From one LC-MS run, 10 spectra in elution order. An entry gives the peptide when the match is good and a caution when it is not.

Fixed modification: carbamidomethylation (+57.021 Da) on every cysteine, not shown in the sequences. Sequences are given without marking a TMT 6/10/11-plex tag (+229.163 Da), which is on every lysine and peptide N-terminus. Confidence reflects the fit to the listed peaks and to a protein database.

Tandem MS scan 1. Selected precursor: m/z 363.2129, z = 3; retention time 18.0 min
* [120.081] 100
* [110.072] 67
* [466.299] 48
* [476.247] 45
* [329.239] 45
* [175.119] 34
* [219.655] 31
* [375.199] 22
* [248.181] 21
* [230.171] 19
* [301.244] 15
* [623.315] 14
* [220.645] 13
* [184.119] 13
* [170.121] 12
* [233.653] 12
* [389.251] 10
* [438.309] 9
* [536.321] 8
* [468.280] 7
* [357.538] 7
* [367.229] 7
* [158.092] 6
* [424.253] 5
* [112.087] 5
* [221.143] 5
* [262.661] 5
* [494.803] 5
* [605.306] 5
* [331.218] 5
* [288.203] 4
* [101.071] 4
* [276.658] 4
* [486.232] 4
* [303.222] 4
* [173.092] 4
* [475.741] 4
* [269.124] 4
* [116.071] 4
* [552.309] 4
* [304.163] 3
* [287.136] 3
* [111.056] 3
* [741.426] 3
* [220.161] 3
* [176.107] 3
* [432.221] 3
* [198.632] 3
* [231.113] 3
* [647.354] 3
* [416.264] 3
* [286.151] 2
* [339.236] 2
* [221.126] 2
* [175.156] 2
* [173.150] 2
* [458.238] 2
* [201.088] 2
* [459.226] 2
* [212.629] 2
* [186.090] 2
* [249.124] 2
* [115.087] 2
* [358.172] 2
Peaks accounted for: 175.119 = y1, 288.203 = y2, 389.251 = y3, 536.321 = y4, 367.229 = b1, 184.119 = b1++, 424.253 = b2, 212.629 = b2++, 552.309 = b3, 276.658 = b3++, 158.092 = y1-NH3, 647.354 = y5-NH3, 339.236 = a1, 357.538 = precursor-NH3+++, 101.071 = imm Q, 110.072 = imm H, 112.087 = imm R-NH3, 120.081 = imm F, 230.171 = intact tag
Proposed peptides:
1. HGQFTLR (99%)
PTMs: only the fixed ones
Bonds covered: 6 of 6

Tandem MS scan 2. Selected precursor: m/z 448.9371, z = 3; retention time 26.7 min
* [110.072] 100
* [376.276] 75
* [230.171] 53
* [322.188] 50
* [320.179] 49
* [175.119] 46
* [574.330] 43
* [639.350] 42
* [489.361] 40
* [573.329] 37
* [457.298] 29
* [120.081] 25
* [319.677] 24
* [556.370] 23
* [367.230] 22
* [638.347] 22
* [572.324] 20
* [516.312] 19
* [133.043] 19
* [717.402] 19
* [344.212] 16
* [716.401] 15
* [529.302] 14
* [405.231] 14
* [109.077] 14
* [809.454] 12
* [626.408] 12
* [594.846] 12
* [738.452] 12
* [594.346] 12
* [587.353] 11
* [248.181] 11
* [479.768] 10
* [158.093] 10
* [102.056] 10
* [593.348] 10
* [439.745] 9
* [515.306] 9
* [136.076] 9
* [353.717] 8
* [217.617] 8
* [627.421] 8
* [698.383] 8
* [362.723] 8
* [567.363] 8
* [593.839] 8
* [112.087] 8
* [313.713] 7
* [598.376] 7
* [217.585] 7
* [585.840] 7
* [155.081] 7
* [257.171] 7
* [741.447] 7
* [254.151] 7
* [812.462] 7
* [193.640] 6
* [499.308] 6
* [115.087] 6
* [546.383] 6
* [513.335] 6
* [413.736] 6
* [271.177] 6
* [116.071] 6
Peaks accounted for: 175.119 = y1, 587.353 = y5, 812.462 = y7, 193.640 = b1++, 479.768 = b6++, 529.302 = b7++, 585.840 = b8++, 158.093 = y1-NH3, 271.177 = y2-NH3, 698.383 = y6-NH3, 516.312 = b2-NH3, 102.056 = imm E, 112.087 = imm R-NH3, 120.081 = imm F, 230.171 = intact tag
Proposed peptides:
1. RFPQEAVLR (90%)
PTMs: only the fixed ones
Bonds covered: 6 of 8

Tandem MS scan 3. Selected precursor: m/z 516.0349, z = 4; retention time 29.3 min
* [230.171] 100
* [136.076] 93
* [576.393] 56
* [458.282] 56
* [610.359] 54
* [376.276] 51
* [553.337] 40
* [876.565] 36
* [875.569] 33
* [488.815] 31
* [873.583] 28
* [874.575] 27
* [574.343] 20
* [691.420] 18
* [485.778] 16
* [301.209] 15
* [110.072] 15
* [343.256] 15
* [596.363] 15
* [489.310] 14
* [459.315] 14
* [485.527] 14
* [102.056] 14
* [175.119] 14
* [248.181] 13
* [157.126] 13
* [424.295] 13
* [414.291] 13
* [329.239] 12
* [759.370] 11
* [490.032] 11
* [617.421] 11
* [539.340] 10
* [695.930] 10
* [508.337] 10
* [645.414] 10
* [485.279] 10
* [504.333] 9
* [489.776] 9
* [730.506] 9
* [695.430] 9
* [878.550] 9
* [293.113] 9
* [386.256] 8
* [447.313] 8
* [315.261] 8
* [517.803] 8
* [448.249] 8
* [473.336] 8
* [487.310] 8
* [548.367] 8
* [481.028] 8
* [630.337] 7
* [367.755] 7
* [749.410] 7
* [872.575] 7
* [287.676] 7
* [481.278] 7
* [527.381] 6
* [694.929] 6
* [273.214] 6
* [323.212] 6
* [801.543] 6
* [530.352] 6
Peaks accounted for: 376.276 = y1, 447.313 = y2, 548.367 = y3, 645.414 = y4, 323.212 = y4++, 301.209 = b1, 630.337 = b4, 759.370 = b5, 530.352 = y3-H2O, 273.214 = a1, 102.056 = imm E, 230.171 = intact tag
Proposed peptides:
1. AAEEEPSTSTAIPTAK (90%)
PTMs: only the fixed ones
Bonds covered: 7 of 15
From protein: RING-type E3 ubiquitin-protein ligase PPIL2 (Ppil2, A6JSN3)
Protein's organism: Rattus norvegicus

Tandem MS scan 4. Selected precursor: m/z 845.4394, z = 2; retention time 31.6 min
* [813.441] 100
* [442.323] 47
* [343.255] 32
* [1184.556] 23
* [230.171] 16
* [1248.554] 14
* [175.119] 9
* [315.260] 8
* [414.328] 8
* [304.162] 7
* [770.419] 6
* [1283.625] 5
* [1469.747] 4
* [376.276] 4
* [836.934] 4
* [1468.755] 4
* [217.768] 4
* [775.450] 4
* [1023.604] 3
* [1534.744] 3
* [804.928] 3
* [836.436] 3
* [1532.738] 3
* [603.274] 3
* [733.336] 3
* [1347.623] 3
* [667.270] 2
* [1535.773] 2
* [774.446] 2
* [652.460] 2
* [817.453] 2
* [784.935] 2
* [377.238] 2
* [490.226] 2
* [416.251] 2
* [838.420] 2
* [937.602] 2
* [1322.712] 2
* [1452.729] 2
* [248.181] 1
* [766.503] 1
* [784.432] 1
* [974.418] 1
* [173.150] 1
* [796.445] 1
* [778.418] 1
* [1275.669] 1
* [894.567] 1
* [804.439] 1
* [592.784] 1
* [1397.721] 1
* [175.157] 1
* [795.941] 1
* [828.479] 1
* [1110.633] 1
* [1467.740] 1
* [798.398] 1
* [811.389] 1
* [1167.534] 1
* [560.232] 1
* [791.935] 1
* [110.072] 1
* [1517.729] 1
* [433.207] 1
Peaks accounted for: 175.119 = y1, 304.162 = y2, 433.207 = y3, 667.270 = y5, 1248.554 = y10, 1347.623 = y11, 343.255 = b1, 442.323 = b2, 652.460 = b4, 766.503 = b5, 894.567 = b6, 1023.604 = b7, 1110.633 = b8, 603.274 = y5-CH4SO, 974.418 = y8-CH4SO, 1184.556 = y10-CH4SO, 1283.625 = y11-CH4SO, 1322.712 = b10-CH4SO, 315.260 = a1, 414.328 = a2, 813.441 = precursor-CH4SO++, 836.436 = precursor-H2O++, 230.171 = intact tag, 836.934 = precursor-H2O++ M+1
Proposed peptides:
1. LVPLNQESM(+15.99)EER (99%)
PTMs: oxidation on M9
Bonds covered: 10 of 11
From protein: Nuclear pore complex protein Nup93 (Nup93, Q66HC5)
Protein's organism: Rattus norvegicus

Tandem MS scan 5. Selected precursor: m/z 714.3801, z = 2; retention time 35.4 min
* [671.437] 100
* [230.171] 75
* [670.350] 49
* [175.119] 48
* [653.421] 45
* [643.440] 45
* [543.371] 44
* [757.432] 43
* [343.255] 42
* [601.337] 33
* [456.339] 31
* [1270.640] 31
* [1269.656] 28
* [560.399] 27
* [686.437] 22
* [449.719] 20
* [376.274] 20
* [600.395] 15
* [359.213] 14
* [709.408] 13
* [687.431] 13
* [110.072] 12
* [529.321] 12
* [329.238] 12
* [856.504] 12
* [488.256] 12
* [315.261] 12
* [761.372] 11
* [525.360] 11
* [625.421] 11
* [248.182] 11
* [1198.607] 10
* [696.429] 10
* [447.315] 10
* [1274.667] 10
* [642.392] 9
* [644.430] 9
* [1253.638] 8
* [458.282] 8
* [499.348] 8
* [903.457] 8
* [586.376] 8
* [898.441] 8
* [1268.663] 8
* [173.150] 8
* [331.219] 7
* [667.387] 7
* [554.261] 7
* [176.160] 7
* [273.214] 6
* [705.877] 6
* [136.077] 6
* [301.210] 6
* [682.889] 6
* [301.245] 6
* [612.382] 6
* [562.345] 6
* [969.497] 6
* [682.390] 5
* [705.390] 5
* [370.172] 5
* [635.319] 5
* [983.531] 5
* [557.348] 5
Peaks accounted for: 175.119 = y1, 667.387 = y5, 301.210 = b1, 761.372 = b5, 898.441 = b6, 449.719 = b6++, 1253.638 = b9, 273.214 = a1, 705.877 = precursor-NH3++, 110.072 = imm H, 230.171 = intact tag
Proposed peptides:
1. AAEMEHLLER (60%)
2. none of these (40%)

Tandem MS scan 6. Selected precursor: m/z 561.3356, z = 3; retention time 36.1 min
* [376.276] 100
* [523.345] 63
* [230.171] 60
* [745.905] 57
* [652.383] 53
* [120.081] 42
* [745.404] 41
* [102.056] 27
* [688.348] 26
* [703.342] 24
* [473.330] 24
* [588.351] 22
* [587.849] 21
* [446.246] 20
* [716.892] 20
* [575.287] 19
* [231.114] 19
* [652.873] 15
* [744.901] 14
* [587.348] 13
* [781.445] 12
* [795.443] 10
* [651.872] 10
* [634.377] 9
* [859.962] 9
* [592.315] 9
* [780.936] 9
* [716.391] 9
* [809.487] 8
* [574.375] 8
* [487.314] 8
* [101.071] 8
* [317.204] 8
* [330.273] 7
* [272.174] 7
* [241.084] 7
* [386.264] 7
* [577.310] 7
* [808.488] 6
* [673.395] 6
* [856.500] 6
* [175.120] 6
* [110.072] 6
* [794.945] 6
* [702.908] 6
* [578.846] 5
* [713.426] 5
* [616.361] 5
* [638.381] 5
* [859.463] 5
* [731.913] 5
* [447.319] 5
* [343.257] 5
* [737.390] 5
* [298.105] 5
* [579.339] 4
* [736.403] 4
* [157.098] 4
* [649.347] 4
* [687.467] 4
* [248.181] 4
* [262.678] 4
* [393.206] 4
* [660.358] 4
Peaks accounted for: 376.276 = y1, 473.330 = y2, 574.375 = y3, 687.467 = y4, 317.204 = b1, 688.348 = b5, 101.071 = imm Q, 230.171 = intact tag
Proposed peptides:
1. SAGDQPPLLTPK (99%)
PTMs: only the fixed ones
Bonds covered: 6 of 11
From protein: F-actin monooxygenase (Mical3, A0A8I6A4K7)
Protein's organism: Rattus norvegicus

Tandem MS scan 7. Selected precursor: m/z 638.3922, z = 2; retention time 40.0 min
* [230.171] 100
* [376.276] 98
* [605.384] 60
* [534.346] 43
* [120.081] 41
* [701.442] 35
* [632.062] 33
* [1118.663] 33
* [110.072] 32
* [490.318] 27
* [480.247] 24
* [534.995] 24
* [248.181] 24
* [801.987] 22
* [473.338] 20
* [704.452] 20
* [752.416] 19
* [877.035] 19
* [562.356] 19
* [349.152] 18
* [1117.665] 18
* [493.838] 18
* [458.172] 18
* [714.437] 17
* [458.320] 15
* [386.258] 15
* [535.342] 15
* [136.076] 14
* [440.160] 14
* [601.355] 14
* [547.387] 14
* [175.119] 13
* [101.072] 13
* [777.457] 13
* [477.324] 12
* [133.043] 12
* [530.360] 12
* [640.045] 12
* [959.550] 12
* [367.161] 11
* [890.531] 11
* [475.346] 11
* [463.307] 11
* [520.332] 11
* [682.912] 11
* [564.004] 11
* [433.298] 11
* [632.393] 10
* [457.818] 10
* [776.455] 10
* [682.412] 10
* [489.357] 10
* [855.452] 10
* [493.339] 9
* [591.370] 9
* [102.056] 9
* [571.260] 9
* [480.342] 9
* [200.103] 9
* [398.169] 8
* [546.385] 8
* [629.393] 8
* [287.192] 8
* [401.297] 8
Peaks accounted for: 376.276 = y1, 562.356 = y2, 890.531 = y5, 287.192 = b1, 386.258 = b2, 601.355 = b4, 714.437 = b5, 629.393 = precursor-H2O++, 101.072 = imm Q, 230.171 = intact tag
Proposed peptides:
1. GVSQLWK (90%)
PTMs: only the fixed ones
Bonds covered: 5 of 6
From protein: Nuclear envelope pore membrane protein POM 121 (Pom121, P52591)
Protein's organism: Rattus norvegicus

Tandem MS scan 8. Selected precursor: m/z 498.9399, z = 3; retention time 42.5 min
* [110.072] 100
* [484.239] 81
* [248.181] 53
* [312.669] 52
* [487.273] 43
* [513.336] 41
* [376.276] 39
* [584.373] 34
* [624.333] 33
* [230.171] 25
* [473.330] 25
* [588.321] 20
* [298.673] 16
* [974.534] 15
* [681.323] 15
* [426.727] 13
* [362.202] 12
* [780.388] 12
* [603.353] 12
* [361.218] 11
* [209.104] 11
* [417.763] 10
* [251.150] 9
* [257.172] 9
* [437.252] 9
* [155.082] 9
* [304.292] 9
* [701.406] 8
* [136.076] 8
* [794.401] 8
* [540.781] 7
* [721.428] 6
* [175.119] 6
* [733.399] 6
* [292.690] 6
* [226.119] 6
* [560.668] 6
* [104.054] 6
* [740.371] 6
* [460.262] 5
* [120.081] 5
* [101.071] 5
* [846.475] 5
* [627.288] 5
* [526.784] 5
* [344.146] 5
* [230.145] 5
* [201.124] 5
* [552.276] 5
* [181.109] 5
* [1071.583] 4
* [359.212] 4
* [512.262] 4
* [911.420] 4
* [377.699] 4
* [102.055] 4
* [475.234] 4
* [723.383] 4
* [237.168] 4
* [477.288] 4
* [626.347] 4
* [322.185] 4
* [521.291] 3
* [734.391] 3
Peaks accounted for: 175.119 = y1, 437.252 = y3, 552.276 = y4, 681.323 = y5, 794.401 = y6, 359.212 = b1, 460.262 = b2, 588.321 = b3, 701.406 = b4, 101.071 = imm Q, 102.055 = imm E, 136.076 = imm Y, 230.171 = intact tag
Proposed peptides:
1. ETQLLEDYVR (90%)
PTMs: only the fixed ones
Bonds covered: 8 of 9
From protein: Endoplasmic reticulum mannosyl-oligosaccharide 1,2-alpha-mannosidase (Man1b1, B2GUY0)
Protein's organism: Rattus norvegicus

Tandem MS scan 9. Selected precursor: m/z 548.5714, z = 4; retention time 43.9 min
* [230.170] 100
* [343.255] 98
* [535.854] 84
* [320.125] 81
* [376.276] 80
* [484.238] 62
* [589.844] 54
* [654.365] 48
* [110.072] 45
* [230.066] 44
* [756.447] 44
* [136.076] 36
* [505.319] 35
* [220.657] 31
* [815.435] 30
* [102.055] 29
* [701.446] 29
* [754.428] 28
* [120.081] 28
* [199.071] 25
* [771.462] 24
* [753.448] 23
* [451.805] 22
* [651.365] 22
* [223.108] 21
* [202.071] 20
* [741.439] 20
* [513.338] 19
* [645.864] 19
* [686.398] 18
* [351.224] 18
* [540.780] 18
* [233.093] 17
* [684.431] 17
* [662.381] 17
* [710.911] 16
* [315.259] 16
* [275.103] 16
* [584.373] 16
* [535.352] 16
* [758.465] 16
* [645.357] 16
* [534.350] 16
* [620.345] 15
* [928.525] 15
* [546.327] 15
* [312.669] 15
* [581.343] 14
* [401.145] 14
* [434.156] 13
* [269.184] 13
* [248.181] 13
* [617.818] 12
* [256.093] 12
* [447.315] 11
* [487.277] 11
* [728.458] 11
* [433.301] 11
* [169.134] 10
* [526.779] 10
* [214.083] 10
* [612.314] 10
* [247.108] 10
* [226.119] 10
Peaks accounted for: 376.276 = y1, 505.319 = y2, 620.345 = y3, 546.327 = y5++, 589.844 = y6++, 654.365 = y7++, 710.911 = y8++, 754.428 = y9++, 343.255 = b1, 684.431 = b4, 771.462 = b5, 645.357 = y7-H2O++, 753.448 = b5-H2O, 315.259 = a1, 102.055 = imm E, 120.081 = imm F, 230.170 = intact tag, 645.864 = y7-H2O++ M+1
Proposed peptides:
1. IPPFSLESNKDEK (99%)
PTMs: only the fixed ones
Bonds covered: 9 of 12
From protein: DNA polymerase delta interacting protein 2 (Poldip2, A0A8I6A984)
Protein's organism: Rattus norvegicus

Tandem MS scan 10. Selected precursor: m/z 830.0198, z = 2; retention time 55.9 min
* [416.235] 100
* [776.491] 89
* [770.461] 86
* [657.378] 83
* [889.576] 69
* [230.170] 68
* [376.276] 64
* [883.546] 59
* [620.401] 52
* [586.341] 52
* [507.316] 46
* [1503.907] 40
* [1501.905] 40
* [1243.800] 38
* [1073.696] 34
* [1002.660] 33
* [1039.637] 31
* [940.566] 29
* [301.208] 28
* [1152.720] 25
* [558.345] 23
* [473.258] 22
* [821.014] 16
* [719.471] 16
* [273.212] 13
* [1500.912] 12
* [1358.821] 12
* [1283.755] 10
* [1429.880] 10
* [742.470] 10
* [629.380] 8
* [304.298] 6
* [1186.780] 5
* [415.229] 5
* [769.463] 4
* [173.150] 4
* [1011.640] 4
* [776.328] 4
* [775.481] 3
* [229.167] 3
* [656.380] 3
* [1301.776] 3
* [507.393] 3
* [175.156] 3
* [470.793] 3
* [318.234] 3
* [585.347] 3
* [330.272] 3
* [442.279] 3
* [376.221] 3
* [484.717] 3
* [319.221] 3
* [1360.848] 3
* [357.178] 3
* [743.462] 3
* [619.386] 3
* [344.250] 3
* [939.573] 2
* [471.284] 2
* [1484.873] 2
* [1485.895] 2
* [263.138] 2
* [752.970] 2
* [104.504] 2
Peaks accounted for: 376.276 = y1, 507.316 = y2, 620.401 = y3, 719.471 = y4, 776.491 = y5, 889.576 = y6, 1002.660 = y7, 1073.696 = y8, 1186.780 = y9, 1243.800 = y10, 1358.821 = y11, 301.208 = b1, 416.235 = b2, 473.258 = b3, 586.341 = b4, 657.378 = b5, 770.461 = b6, 883.546 = b7, 940.566 = b8, 1039.637 = b9, 1152.720 = b10, 1283.755 = b11, 273.212 = a1, 558.345 = a4, 629.380 = a5, 742.470 = a6, 1011.640 = a9, 821.014 = precursor-H2O++, 357.178 = int(DGLA), 230.170 = intact tag
Proposed peptides:
1. ADGLAIIGVLMK (99%)
PTMs: only the fixed ones
Bonds covered: 11 of 11
From protein: Carbonic anhydrase 1 (Ca1, B0BNN3)
Protein's organism: Rattus norvegicus

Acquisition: Sample from Rattus norvegicus. The study asks how gonadotropin-releasing hormone (GnRH) stimulation changes protein abundance and protein phosphorylation in the rat adenohypophysis, in relation to FSH synthesis and secretion. Male rats received a GnRH analog (gonadorelin) or served as negative controls, three pooled replicates per group. Samples were TMT-labelled, combined, fractionated by high-pH HPLC and analysed for the proteome and an IMAC-enriched phosphoproteome. Sample details: material: adenohypophysis; multiplexed conditions: negative control and GnRH (gonadorelin) treated. Digest: trypsin. Spectra were recorded on Q Exactive HF using HCD fragmentation.